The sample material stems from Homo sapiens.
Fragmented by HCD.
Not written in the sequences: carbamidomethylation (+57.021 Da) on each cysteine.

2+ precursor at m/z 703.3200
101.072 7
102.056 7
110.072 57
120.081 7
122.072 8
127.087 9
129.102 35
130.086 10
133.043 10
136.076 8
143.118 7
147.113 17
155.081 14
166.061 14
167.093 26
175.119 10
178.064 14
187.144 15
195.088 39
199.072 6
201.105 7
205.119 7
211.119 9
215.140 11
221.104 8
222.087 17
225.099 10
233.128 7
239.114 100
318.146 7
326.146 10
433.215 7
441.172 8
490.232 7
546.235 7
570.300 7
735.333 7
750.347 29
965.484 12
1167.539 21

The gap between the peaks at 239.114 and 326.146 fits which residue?
Delta = 87.032; match: serine (S) (residue mass 87.032).

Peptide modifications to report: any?
No modification to report.

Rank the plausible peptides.
THSDSKPYGPMSV (0.90)

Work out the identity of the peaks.
y2 at 205.119, y4 at 433.215, y5 at 490.232, y7 at 750.347, y9 at 965.484, y11 at 1167.539, b2 at 239.114, b3 at 326.146, b4 at 441.172, y3-H2O at 318.146, b2-H2O at 221.104, b7-H2O at 735.333, a2 at 211.119, int. GP-CO at 127.087, int. GP at 155.081, int. HS at 225.099, int. PYGPM at 546.235, immonium H at 110.072, immonium Y at 136.076

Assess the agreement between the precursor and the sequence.
The mass error is -6.3 ppm, as the calculated m/z is 703.3245.